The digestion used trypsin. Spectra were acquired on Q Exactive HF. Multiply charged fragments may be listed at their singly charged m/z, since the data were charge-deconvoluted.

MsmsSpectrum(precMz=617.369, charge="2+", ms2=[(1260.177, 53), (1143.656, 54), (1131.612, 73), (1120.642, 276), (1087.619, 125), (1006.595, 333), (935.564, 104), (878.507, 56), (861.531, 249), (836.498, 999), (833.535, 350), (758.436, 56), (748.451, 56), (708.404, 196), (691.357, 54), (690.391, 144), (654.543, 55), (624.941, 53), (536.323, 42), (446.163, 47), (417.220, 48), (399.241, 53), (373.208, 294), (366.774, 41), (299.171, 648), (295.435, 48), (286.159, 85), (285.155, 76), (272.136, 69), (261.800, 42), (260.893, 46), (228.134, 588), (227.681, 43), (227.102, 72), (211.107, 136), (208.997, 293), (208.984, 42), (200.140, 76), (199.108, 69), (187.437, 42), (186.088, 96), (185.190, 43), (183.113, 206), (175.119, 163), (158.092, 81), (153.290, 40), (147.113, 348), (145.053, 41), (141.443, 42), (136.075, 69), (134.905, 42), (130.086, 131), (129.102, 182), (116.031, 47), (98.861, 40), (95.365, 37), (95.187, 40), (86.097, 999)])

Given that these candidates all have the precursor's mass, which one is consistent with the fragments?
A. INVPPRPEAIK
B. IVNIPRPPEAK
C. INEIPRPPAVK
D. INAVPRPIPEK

(D)

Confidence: very strong
Interpreted peaks:
mz,ion
86.097,immonium L/I
129.102,y(1)-H2O
130.086,y(1)-NH3
147.113,y(1)
158.092,int(NA-CO)
186.088,int(NA)
199.108,int(PE-CO)
200.140,a(2)
211.107,b(2)-NH3
227.102,int(PE)
228.134,b(2)
285.155,int(NAV)
299.171,b(3)
373.208,y(3)
690.391,int(PRPIPE)
748.451,b(7)
833.535,a(8)
836.498,y(7)
861.531,b(8)
935.564,y(8)
1006.595,y(9)
1087.619,b(10)
1120.642,y(10)